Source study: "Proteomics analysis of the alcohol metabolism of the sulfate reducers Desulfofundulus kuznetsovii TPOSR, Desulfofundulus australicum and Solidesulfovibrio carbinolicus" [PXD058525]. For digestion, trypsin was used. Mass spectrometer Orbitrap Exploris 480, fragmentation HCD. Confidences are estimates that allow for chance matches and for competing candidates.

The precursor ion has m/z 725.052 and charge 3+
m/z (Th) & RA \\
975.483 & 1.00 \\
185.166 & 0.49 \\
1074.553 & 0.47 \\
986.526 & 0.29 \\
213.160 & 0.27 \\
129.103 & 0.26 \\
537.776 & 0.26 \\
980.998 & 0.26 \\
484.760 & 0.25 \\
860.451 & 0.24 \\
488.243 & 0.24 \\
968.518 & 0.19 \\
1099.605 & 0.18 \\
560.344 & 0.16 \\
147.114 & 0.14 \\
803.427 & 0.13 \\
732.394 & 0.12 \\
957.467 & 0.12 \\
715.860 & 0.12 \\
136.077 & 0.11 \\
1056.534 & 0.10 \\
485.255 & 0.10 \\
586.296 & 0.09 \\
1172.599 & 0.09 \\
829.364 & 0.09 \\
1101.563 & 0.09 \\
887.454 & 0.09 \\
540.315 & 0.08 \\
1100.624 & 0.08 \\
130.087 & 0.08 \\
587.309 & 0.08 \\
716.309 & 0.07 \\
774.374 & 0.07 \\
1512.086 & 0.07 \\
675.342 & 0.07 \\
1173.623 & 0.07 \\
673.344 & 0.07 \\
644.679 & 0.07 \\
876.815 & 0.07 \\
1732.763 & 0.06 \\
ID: VIVDKENSTIVDGAGDGDKIK (99%)
Modifications: none
Elemental formula: C92H157N25O35
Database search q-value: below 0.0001
From protein: Chaperonin GroEL (groL, A0A4V0YRB5)
Neutral mass: 2172.134 Da
Explained peaks: y10 at 975.483, a2 at 185.166, y11 at 1074.553, b9 at 986.526, b2 at 213.160, y1-H2O at 129.103, y11(2+) at 537.776, y19(2+) at 980.998, b9-H2O(2+) at 484.760, y9 at 860.451, y10(2+) at 488.243, b9-H2O at 968.518, b10 at 1099.605, y5 at 560.344, y1 at 147.114, y8 at 803.427, y7 at 732.394, b19(2+) at 957.467, y11-H2O at 1056.534, b9-NH3(2+) at 485.255, y1-NH3 at 130.087